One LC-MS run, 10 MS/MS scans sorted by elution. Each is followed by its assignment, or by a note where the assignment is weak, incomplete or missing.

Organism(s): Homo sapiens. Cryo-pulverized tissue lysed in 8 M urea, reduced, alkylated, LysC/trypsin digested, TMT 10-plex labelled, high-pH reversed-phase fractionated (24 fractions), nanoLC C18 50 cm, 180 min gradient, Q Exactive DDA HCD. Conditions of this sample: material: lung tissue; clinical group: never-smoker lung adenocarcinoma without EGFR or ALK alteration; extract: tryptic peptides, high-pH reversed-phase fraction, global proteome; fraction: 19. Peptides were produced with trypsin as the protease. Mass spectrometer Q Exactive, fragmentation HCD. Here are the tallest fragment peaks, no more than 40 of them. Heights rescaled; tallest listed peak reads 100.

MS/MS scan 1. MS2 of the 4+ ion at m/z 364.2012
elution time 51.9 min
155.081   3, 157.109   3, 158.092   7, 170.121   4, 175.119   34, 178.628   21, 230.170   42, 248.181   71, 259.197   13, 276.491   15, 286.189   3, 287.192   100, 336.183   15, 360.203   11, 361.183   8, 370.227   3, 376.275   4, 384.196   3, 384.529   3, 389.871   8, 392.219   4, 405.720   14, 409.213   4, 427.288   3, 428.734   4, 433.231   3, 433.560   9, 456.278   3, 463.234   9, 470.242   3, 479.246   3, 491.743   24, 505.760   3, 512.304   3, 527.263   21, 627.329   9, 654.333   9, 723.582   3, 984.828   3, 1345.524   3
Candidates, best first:
* [+229.1629]-GPAGDRGPRGER [85%]
PTMs: a TMT 6/10/11-plex tag on the N-terminus | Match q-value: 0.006 | Source protein: Collagen alpha-2(I) chain (COL1A2, P08123)
Peak labels:
b1 287.192
whole tag 230.170
y1 175.119
y9-NH3²⁺ 491.743
y10-NH3²⁺ 527.263
y7³⁺ 276.491
y6²⁺ 336.183
y7-NH3²⁺ 405.720
a1 259.197
y8-NH3²⁺ 463.234
b5 627.329
y6-NH3 654.333
y11³⁺ 389.871
y3 361.183
y1-NH3 158.092
b6²⁺ 392.219
internal GP 155.081
y1-H2O 157.109
a3 427.288
b4 512.304

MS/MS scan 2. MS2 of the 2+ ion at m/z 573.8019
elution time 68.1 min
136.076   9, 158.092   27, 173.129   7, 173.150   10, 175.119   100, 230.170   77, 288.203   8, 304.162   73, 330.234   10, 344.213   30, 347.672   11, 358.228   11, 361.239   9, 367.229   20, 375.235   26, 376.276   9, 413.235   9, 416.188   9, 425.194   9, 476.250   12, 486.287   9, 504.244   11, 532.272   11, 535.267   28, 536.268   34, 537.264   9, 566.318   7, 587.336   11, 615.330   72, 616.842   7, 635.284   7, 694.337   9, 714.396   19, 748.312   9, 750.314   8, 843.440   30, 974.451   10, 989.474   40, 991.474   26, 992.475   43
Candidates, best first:
* [+229.1629]-QQEVEER [85%]
PTMs: a TMT 6/10/11-plex tag on the N-terminus | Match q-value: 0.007 | Source protein: Probable ATP-dependent RNA helicase DDX23 (DDX23, Q9BUQ8)
Peak labels:
y1 175.119
whole tag 230.170
y2 304.162
b3 615.330
b5 843.440
y1-NH3 158.092
b4 714.396
y4 532.272
b1 358.228
a3 587.336
a1 330.234
b2 486.287

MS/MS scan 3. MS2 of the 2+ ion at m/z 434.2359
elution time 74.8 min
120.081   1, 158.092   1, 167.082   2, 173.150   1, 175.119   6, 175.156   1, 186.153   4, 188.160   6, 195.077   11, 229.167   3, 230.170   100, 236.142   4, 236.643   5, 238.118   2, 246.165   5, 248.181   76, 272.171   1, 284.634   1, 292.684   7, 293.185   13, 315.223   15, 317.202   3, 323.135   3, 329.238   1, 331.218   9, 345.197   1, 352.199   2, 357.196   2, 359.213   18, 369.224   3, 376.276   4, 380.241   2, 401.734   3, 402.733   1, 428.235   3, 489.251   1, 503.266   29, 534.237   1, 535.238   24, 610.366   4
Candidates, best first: no reliable match

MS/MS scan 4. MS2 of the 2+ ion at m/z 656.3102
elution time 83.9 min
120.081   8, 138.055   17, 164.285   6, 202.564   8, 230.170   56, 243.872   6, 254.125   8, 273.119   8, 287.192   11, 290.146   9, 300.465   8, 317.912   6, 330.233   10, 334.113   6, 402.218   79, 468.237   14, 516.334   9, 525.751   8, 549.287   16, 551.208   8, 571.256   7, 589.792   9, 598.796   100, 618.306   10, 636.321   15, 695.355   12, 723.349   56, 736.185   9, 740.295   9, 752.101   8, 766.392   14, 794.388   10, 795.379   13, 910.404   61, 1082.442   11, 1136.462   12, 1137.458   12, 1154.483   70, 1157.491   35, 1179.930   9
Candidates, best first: unidentified

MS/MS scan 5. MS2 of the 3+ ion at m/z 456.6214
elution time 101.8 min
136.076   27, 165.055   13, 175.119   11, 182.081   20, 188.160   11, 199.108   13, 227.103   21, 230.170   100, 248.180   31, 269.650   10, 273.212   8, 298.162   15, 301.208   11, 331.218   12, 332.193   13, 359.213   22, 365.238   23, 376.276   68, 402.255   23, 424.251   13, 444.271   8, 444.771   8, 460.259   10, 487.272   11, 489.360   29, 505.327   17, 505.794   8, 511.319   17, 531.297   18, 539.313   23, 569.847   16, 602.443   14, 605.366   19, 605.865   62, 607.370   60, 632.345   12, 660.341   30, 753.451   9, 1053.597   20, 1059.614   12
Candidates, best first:
* [+229.1629]-GHARDLLK[+229.1629] [70%]
Peak labels:
whole tag 230.170
y1 376.276
y2 489.360
y3 602.443
b2 424.251

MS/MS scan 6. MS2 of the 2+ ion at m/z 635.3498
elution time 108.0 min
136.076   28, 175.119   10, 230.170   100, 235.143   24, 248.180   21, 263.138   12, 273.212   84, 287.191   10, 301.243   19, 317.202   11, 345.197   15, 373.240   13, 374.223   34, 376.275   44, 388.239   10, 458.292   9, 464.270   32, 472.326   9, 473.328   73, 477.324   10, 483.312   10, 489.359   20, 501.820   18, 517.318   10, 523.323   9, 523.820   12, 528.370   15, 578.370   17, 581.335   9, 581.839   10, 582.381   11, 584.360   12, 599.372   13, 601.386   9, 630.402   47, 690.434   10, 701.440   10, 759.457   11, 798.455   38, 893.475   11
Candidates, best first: unidentified

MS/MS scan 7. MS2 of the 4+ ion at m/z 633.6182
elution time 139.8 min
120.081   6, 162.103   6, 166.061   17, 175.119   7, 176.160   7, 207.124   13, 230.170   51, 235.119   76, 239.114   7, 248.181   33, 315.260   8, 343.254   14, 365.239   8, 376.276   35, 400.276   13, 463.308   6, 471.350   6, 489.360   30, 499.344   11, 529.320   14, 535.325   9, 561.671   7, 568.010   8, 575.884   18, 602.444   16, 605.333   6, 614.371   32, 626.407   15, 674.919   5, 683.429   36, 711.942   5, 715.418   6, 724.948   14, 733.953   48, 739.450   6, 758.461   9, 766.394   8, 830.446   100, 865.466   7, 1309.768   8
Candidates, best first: no confident match

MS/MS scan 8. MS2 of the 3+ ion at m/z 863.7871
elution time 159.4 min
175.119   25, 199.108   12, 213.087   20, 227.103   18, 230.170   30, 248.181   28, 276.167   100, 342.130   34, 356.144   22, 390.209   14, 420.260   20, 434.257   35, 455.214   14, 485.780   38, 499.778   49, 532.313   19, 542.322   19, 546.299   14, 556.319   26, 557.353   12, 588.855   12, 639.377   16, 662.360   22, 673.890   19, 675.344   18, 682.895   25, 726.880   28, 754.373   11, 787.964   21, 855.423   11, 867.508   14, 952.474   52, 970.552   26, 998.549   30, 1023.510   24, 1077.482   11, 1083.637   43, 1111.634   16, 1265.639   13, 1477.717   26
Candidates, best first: unknown

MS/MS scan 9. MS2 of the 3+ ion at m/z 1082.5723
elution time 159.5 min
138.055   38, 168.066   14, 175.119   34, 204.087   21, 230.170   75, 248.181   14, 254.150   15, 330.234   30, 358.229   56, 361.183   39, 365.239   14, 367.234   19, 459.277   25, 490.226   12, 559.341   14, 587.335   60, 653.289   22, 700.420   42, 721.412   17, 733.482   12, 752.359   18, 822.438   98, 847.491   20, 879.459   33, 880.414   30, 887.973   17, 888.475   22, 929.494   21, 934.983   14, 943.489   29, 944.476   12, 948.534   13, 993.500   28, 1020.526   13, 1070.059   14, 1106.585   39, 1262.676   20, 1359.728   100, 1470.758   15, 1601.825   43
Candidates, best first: unidentified

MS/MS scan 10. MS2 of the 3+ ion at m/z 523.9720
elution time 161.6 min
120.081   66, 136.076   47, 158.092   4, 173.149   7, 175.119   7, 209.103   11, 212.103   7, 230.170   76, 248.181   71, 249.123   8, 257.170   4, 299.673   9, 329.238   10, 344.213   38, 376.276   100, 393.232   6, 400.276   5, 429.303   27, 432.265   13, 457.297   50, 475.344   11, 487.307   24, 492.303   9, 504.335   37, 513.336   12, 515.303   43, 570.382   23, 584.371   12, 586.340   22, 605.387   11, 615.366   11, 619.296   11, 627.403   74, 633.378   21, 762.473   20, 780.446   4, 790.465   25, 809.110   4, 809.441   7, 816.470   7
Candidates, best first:
* [+229.1629]-NIIGYFEQK[+229.1629] [99%]
PTMs: a TMT 6/10/11-plex tag on the N-terminus and a TMT 6/10/11-plex tag on K9 | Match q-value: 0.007 | Source protein: Endoplasmic reticulum resident protein 44 (ERP44, Q9BS26)
Peak labels:
y1 376.276
whole tag 230.170
b4 627.403
immonium F 120.081
b2 457.297
immonium Y 136.076
b1 344.213
y2 504.335
a2 429.303
b5 790.465
y2-NH3 487.307
b3 570.382
y3 633.378
a5 762.473
y3-H2O 615.366
y4 780.446